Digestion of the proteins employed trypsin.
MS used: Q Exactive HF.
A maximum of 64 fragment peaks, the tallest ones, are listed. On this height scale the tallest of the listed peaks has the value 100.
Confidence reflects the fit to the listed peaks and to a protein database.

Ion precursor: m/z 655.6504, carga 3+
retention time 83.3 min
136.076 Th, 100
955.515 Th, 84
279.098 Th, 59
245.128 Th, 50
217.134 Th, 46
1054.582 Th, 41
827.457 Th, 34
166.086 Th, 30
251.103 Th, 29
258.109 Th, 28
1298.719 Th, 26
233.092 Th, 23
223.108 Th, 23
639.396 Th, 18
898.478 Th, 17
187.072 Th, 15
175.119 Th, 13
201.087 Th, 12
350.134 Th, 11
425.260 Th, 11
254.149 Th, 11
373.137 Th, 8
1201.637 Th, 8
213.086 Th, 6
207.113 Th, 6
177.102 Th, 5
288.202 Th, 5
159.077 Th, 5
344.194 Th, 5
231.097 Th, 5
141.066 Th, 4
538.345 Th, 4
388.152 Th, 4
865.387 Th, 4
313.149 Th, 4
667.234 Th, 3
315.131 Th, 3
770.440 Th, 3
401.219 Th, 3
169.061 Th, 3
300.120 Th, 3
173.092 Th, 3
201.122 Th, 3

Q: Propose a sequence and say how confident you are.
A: YDAEGMPFVGAGMTLHLR
Confidence: very high
Alternative assignments: none found

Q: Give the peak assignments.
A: 136.076: Imm-Y, 955.515: y9, 279.098: b2, 245.128: internal PF, 217.134: internal PF-CO, 1054.582: y10, 827.457: y7, 251.103: a2, 258.109: internal AEG, 1298.719: y12, 639.396: y5, 898.478: y8, 187.072: internal DA, 175.119: y1, 201.087: internal AE, 350.134: b3, 425.260: y3, 373.137: internal DAEG, 1201.637: y11, 288.202: y2, 159.077: internal DA-CO, 344.194: internal PFV, 538.345: y4, 667.234: b6, 770.440: y6, 401.219: internal PFVG, 173.092: internal AE-CO

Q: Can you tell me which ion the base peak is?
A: Assignment for m/z 136.076: Imm-Y, i.e. the immonium ion of tyrosine.

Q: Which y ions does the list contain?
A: y1, y2, y3, y4, y5, y6, y7, y8, y9, y10, y11 and y12.

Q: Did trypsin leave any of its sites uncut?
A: None were missed.